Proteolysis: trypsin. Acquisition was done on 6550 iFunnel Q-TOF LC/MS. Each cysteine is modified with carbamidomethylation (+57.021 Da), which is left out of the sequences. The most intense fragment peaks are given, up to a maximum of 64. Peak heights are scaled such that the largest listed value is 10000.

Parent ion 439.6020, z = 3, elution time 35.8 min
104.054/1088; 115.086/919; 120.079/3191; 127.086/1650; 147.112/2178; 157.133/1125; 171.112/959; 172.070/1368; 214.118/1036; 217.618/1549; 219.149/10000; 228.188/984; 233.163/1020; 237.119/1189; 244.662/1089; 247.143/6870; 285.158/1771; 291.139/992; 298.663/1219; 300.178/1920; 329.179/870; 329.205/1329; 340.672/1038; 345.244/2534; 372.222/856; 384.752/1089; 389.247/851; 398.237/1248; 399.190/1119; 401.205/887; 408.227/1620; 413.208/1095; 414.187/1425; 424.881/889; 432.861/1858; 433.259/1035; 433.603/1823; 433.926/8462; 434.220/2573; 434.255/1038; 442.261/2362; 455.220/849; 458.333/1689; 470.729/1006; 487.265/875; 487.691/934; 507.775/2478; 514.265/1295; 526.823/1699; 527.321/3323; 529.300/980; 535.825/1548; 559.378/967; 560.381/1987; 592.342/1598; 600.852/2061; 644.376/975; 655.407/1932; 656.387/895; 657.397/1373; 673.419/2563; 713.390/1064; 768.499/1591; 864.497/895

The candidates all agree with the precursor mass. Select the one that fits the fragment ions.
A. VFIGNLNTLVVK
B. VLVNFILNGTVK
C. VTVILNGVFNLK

Final answer: A, VFIGNLNTLVVK.

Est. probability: 0.99
Explained peaks: {"immonium F": 120.079, "y1": 147.112, "int(IG)": 171.112, "int(GN)": 172.070, "a2": 219.149, "b2": 247.143, "int(LNT)": 329.179, "y3": 345.244, "y7-H2O²⁺": 384.752, "int(IGNL)": 398.237, "prec-H2O³⁺": 433.603, "prec-NH3³⁺": 433.926, "y8-NH3²⁺": 442.261, "y4": 458.333, "b5-NH3": 514.265, "y10-H2O²⁺": 526.823, "y10-NH3²⁺": 527.321, "y10²⁺": 535.825, "y5": 559.378, "y11-NH3²⁺": 600.852, "b6": 644.376, "y6-H2O": 655.407, "y6-NH3": 656.387, "y6": 673.419, "y7-H2O": 768.499}